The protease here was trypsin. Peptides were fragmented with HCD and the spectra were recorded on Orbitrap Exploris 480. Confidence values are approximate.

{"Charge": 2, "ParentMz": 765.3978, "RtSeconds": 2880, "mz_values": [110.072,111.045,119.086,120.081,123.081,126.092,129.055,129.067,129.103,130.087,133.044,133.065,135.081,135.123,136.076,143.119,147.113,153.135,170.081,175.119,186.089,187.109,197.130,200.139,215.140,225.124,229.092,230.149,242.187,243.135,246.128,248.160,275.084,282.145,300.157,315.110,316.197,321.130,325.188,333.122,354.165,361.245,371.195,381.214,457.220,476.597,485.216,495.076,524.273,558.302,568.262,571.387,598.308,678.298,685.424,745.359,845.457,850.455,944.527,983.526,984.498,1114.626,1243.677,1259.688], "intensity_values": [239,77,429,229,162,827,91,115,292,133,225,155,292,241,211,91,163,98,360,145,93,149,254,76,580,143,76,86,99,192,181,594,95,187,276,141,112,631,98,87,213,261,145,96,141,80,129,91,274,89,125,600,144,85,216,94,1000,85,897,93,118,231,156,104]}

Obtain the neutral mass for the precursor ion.
Multiplying (m/z − 1.00728) by 2 gives a neutral mass of 1528.781 Da.

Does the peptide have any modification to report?
Yes (malonylation on K4 and carbamidomethylation on C6).

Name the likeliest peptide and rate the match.
1. ELEK[Malonyl]VC[Carbamidomethyl]NPIITK 0.99

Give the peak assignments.
129.103 → y1-H2O
130.087 → y1-NH3
133.044 → immonium C(cam)
147.113 → y1
215.140 → a2
225.124 → b2-H2O
230.149 → y2-H2O
243.135 → b2
248.160 → y2
325.188 → internal NPI
354.165 → b3-H2O
361.245 → y3
485.216 → internal C[Carbamidomethyl]NPI
568.262 → b4-H2O
571.387 → y5
685.424 → y6
845.457 → y7
944.527 → y8

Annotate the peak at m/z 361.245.
m/z 361.245, ion y3, the last 3 residues (ITK), charge 1+.

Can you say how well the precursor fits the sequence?
Compared with the calculated m/z (765.3976), the error amounts to +0.2 ppm.